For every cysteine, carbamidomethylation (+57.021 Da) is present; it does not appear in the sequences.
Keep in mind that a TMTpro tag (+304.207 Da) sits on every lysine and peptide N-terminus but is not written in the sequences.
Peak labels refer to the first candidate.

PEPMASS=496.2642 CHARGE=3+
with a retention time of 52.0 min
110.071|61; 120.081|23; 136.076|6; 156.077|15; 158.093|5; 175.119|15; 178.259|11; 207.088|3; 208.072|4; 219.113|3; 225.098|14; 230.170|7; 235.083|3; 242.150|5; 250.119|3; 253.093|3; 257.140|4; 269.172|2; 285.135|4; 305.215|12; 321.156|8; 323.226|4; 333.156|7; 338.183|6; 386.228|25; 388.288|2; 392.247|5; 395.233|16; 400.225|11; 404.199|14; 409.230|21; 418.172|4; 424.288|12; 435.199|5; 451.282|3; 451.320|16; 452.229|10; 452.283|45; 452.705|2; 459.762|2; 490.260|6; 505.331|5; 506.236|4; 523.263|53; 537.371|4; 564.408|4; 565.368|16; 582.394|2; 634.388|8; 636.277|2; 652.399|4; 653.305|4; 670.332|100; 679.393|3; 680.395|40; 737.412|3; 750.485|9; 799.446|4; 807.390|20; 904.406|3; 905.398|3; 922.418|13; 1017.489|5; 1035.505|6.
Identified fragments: 175.12 [y1] | 338.18 [y2] | 452.23 [y3] | 523.26 [y4] | 670.33 [y5] | 807.39 [y6] | 404.20 [y6++] | 922.42 [y7] | 1035.51 [y8] | 452.28 [b1] | 565.37 [b2] | 680.40 [b3] | 409.23 [b4++] | 158.09 [y1-NH3] | 321.16 [y2-NH3] | 435.20 [y3-NH3] | 506.24 [y4-NH3] | 653.31 [y5-NH3] | 905.40 [y7-NH3] | 799.45 [b4-H2O] | 400.23 [b4-H2O++] | 424.29 [a1] | 537.37 [a2] | 652.40 [a3] | 490.26 [p-H2O+++] | 219.11 [int(FA)] | 225.10 [int(N(deam)H-CO)] | 253.09 [int(N(deam)H)] | 257.14 [int(HF-CO)] | 285.14 [int(HF)] | 333.16 [int(FAN)] | 110.07 [H immonium] | 120.08 [F immonium] | 136.08 [Y immonium] | 305.22 [cleaved tag]
Suggested sequence: FLN(deam)HFANYR [very high, 99%]
Modified residues: deamidation on N3; Calculated monoisotopic mass: 1485.7689 Da; Intensity explained: 76%; Backbone bonds with an ion: 8 of 8; Measured neutral mass: 1485.771 Da; Residues the ladder does not order: none

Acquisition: Source organism: Mus musculus. Protease used: trypsin. Fragmentation was carried out by HCD, with Orbitrap Fusion Lumos as the instrument.